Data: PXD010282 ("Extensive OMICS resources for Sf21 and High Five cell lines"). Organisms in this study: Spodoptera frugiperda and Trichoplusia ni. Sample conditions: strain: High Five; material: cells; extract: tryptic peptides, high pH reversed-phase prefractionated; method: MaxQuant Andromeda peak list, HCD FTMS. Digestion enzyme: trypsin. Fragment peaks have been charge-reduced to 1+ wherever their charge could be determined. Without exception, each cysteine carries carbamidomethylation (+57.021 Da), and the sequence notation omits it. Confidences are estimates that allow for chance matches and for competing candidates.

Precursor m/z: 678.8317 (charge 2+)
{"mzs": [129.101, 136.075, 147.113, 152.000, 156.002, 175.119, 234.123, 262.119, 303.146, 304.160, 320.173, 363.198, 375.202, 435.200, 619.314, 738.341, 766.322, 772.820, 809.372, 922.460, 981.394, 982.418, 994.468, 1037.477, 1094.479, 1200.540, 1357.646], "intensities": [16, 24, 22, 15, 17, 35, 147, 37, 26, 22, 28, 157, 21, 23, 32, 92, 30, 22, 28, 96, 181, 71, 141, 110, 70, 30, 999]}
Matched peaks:
- 175.119: y1 +R
- 363.198: y3 +ST
- 738.341: y6 +PYD
- 809.372: y7 +A
- 922.460: y8 +I
- 1037.477: y9 +D
- 320.173: b2 +YR
- 435.200: b3 +D
- 619.314: b5 +IA
- 994.468: b8 +PYD
- 303.146: b2-NH3
- 136.075: immonium Y
Possible identities:
#1 YRDIAPYDSTR [99%]
Molecular formula: C59H89N17O20
Calculated monoisotopic mass: 1355.6470 Da
Mass error: +1.4 ppm